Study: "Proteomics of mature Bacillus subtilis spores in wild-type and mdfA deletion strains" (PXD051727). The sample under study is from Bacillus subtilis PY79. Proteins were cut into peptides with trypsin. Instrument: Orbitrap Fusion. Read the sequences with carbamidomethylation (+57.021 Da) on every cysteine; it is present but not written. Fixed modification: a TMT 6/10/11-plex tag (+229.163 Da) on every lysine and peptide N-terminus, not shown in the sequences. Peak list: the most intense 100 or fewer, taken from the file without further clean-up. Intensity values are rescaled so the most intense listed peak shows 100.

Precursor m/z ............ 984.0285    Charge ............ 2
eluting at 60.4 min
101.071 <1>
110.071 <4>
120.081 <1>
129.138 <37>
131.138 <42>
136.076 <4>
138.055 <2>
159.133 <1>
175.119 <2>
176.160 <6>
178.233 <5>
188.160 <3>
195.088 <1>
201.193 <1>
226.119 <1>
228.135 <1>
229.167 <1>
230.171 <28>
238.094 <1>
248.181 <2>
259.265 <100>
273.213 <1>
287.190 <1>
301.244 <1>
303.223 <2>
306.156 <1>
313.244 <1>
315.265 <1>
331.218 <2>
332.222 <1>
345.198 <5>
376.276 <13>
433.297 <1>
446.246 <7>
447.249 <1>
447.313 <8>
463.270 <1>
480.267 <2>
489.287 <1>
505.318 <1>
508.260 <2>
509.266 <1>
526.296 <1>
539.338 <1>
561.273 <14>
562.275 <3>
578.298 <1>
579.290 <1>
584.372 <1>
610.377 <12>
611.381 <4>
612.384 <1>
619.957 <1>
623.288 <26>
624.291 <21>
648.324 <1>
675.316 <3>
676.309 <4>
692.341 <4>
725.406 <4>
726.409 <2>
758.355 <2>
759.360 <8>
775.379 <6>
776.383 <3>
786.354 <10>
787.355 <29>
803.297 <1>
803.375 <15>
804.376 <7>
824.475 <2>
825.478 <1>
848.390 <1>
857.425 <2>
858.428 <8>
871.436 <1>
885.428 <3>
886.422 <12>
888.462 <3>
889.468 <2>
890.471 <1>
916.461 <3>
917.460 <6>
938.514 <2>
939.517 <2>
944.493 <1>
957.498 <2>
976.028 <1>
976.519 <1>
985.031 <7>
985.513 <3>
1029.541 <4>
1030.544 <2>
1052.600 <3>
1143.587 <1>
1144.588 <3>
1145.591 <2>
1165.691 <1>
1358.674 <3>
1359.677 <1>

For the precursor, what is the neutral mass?
That works out to 1966.042 Da: (m/z − 1.00728) × 2.

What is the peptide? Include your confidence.
TDDNQILNVDYAK
Certainty: firm
Next best: -

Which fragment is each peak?
imm Q (101.071), reporter ion (129.138), reporter ion (131.138), imm Y (136.076), whole tag (230.171), a1 (303.223), b1 (331.218), b1 isotope (332.222), y1 (376.276), b2 (446.246), b2 isotope (447.249), y2 (447.313), b3 (561.273), b3 isotope (562.275), y3 (610.377), y3 isotope (611.381), y3 2nd isotope (612.384), b4 (675.316), y4 (725.406), y4 isotope (726.409), a5 (775.379), a5 isotope (776.383), b5-NH3 (786.354), b5 (803.375), b5 isotope (804.376), y5 (824.475), y5 isotope (825.478), a6 (888.462), a6 isotope (889.468), a6 2nd isotope (890.471), b6 (916.461), y6 (938.514), y6 isotope (939.517), b7 (1029.541), b7 isotope (1030.544), b8 (1143.587)

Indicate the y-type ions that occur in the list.
y1, y2, y3, y4, y5 and y6.